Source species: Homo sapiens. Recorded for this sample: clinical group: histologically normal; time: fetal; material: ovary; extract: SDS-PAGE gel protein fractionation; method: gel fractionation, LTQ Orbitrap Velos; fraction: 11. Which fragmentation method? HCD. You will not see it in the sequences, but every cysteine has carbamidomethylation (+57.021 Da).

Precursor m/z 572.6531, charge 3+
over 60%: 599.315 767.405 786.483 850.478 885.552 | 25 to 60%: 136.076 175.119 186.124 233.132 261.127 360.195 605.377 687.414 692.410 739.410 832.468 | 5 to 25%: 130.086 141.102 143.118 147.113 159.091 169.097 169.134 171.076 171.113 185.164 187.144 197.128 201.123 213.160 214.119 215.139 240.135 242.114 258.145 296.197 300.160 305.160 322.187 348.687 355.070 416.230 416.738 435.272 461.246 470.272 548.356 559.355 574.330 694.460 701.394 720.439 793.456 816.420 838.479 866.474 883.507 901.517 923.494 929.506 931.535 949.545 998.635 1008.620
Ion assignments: 141.10: internal PA-CO | 143.12: internal AV-CO | 169.10: internal PA | 171.11: internal AV | 175.12: y1+ | 240.14: internal VGT-H2O | 258.15: internal VGT | 300.16: b5++ | 305.16: y2-NH3+ | 322.19: y2+ | 348.69: b6++ | 416.74: y8-H2O++ | 435.27: y3+ | 470.27: b4+ | 548.36: y4+ | 599.32: b5+ | 605.38: y5+ | 692.41: y6+ | 739.41: a7+ | 767.41: b7+ | 793.46: y7+ | 832.47: y8-H2O+ | 838.48: a8+ | 850.48: y8+ | 866.47: b8+ | 923.49: b9+ | 931.54: y9-H2O+ | 949.55: y9+
Top hit: LRAEEPAVGTSGLIFR
Conf.: almost certain, 99%
PTMs: none | Elemental formula: C76H126N22O23 | Theoretical neutral mass: 1714.9366 Da | Precursor mass error: +0.5 ppm | From protein: Muellerian-inhibiting factor (AMH, P03971) | Protein positions: 25-40 | Organism: Homo sapiens | Measured neutral mass: 1714.937 Da | Residues whose order the peaks leave open: L1-E4